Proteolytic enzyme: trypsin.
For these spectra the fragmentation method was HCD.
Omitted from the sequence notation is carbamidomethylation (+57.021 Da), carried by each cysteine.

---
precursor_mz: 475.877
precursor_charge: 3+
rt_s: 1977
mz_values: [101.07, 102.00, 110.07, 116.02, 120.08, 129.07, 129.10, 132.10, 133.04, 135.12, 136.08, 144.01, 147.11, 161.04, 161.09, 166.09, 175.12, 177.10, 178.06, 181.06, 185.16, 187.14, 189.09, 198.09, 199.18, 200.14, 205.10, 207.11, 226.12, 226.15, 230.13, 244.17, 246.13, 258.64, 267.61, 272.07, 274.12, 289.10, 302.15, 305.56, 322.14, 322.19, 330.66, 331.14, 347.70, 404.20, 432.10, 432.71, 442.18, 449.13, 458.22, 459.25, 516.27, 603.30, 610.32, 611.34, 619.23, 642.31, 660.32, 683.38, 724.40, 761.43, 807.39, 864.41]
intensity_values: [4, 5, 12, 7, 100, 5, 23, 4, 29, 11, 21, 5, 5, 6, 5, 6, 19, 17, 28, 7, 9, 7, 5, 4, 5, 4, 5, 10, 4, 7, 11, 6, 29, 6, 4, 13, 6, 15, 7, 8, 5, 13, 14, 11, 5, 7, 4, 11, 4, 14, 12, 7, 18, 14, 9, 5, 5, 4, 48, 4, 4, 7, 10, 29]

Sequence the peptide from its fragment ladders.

The precursor is at m/z 475.877, its charge is 3+, and its neutral mass is 1424.609 Da.

y ladder, starting at 19.018 for water plus a proton, read from the C-terminus:
y1 175.12: +156.10 = R
y2 322.19: +147.07 = F
y3 459.25: +137.06 = H
y4 516.27: +57.02 = G
y5 603.30: +87.03 = S
y6 660.32: +57.02 = G
y7 807.39: +147.07 = F
y8 864.41: +57.02 = G
Last y ion to MH+: 561.21 = a gap, left open

Here is the b series, read from the N-terminus and starting from a proton (1.007):
b2 289.10: +288.09 = a gap that may be C(+57.02) + Q (this step gives no order)
b3 449.13: +160.03 = C(+57.02)
b5 619.23: +170.10 = a gap that may be A + V, or G + L/I (this step gives no order)

Joining the ladders at b 449.13 and y 864.41: 113.08 = L/I

So far the sequence reads <288.09>CLGFGSGHFR, with masses in place of the unread parts. L = Leu or Ile.

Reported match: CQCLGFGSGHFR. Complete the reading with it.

288.09 Da is C[Carbamidomethyl]Q, whose residues add up to 288.089.
The peptide's calculated mass is 1424.608 Da.

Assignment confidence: very strong, 99%
Fragment assignments: 101.07 immonium Q | 110.07 immonium H | 120.08 immonium F | 133.04 a1 | 175.12 y1 | 177.10 internal-GF-CO | 205.10 internal-GF | 230.13 y3++ | 246.13 internal-CL-CO | 258.64 y4++ | 272.07 b2-NH3 | 274.12 internal-CL | 289.10 b2 | 302.15 y5++ | 322.19 y2 | 330.66 y6++ | 331.14 internal-CLG | 404.20 y7++ | 432.10 b3-NH3 | 432.71 y8++ | 449.13 b3 | 459.25 y3 | 516.27 y4 | 603.30 y5 | 619.23 b5 | 642.31 y6-H2O | 660.32 y6 | 807.39 y7 | 864.41 y8